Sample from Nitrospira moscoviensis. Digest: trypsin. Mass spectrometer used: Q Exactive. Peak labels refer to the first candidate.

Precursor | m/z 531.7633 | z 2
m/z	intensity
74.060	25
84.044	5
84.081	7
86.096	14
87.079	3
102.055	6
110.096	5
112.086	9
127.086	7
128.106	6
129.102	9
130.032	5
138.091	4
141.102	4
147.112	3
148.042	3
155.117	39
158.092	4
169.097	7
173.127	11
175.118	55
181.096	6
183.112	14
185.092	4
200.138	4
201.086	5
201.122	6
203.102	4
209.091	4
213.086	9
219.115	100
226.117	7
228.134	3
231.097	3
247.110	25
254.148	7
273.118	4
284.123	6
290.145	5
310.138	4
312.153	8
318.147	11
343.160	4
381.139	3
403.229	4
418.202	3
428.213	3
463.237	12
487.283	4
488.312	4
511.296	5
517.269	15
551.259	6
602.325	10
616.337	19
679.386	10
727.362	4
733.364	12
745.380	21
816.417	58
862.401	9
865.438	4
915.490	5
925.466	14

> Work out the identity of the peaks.
175.118 → y1+
290.145 → y2+
403.229 → y3+
517.269 → y4+
616.337 → y5+
745.380 → y6+
816.417 → y7+
915.490 → y8+
247.110 → b2+
318.147 → b3+
158.092 → y1-NH3+
273.118 → y2-NH3+
727.362 → y6-H2O+
183.112 → b2-CH4SO+
254.148 → b3-CH4SO+
219.115 → a2+
200.138 → int NI-CO
201.086 → int AE
228.134 → int NI
343.160 → int EVN
84.044 → immonium E-H2O
86.096 → immonium L/I
102.055 → immonium E
112.086 → immonium R-NH3

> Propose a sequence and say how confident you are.
M[Oxidation]VAEVNIDR - firm, 99%

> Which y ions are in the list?
y1, y2, y3, y4, y5, y6, y7 and y8.

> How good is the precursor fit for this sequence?
The error is -5.2 ppm relative to the theoretical m/z of 531.7660.